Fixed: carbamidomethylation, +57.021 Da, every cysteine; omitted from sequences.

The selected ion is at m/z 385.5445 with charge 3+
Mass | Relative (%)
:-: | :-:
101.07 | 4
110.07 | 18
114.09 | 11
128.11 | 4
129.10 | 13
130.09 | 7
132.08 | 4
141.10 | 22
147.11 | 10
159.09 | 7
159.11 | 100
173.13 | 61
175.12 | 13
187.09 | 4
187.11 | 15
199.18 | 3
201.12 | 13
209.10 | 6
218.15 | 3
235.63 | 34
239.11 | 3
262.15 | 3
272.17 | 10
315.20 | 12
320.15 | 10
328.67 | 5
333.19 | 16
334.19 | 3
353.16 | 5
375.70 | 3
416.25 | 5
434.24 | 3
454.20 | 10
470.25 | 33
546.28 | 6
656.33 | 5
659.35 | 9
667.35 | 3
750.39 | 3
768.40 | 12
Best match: SVTVTNHTPAK, secure
Theoretical neutral mass: 1153.6091 Da
Error: +2.2 ppm
Explained intensity: 47%
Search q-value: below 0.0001
Identified fragments: 110.07 immonium H, 129.10 y1-H2O, 130.09 y1-NH3, 147.11 y1, 159.11 a2, 187.11 b2, 201.12 y2-NH3, 218.15 y2, 239.11 internal-HT, 315.20 y3, 353.16 internal-TNH, 375.70 y7-H2O++, 416.25 y4, 434.24 y8++, 454.20 internal-TNHT, 667.35 y6, 750.39 y7-H2O, 768.40 y7

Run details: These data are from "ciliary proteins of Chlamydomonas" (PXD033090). organism=Chlamydomonas reinhardtii. Digestion protease: trypsin. Note that the data were acquired on Q Exactive HF with HCD fragmentation.